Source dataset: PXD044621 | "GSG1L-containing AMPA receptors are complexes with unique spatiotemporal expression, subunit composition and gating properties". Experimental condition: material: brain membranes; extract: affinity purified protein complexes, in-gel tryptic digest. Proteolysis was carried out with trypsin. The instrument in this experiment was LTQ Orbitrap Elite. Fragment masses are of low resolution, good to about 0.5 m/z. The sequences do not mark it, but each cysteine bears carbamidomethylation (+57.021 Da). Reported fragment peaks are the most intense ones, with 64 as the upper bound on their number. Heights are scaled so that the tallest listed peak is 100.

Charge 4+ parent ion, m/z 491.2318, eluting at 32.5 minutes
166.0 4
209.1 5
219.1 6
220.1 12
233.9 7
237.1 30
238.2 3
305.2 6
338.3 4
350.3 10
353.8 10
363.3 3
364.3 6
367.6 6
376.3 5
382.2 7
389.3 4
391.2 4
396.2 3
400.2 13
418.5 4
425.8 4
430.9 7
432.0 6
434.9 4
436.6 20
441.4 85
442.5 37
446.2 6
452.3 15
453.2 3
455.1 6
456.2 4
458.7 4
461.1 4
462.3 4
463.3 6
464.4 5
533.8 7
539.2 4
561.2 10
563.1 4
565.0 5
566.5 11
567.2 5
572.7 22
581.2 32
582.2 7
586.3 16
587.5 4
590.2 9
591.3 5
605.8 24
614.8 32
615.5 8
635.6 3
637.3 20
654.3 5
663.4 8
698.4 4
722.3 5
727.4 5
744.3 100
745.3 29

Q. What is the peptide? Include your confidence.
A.
- FVKDFPGSEPCHPTESK (prob. 99%)

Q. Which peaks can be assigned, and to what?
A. y11(2+) at 614.8, y16(3+) or y11-H2O(2+) at 605.8, y15(3+) at 572.7, b5 at 637.3, y10(2+) at 586.3, y5 at 561.2, y6 at 698.4, y3 at 363.3

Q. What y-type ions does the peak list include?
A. y3, y5, y6, y10, y11 and y15.

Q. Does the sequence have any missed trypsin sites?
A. 1 missed, following K3.

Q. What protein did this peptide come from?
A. Septin-4 (Septin4, A0A096MJN4), residues 18 to 34.

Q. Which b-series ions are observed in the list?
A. b5.